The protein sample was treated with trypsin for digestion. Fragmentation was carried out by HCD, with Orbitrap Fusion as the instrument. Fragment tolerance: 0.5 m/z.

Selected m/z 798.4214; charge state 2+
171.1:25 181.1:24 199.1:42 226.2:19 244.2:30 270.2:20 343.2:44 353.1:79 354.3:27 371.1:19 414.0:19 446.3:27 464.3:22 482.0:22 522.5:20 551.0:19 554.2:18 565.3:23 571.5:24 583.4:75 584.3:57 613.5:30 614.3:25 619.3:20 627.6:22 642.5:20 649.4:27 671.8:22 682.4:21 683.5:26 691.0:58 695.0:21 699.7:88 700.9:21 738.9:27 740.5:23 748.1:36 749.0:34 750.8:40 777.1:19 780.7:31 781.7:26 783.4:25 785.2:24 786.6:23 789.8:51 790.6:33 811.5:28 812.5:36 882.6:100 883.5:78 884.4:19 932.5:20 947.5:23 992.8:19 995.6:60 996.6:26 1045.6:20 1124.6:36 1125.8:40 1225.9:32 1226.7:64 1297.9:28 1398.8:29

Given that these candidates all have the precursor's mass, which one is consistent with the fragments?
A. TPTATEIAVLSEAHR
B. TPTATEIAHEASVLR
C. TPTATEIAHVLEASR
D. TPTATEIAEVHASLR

D = TPTATEIAEVHASLR. In terms of matched b and y ions, the counts are 12 for A, 11 for B, 11 for C and 14 for D.

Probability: 0.99
What each peak is: y4 at 446.3; y5 +H at 583.4; y6 +V at 682.4; y7 +E at 811.5; y8 +A at 882.6; y9 +I at 995.6; y10 +E at 1124.6; y11(2+) +T at 613.5; y13(2+) +TA at 699.7; y14(2+) +P at 748.1; b2 +TP at 199.1; b4 +TA at 371.1; y2-18 at 270.2; y5-18 at 565.3; b2-18 at 181.1; a2 at 171.1; parent-18(2+) at 789.8; y9 iso1 at 996.6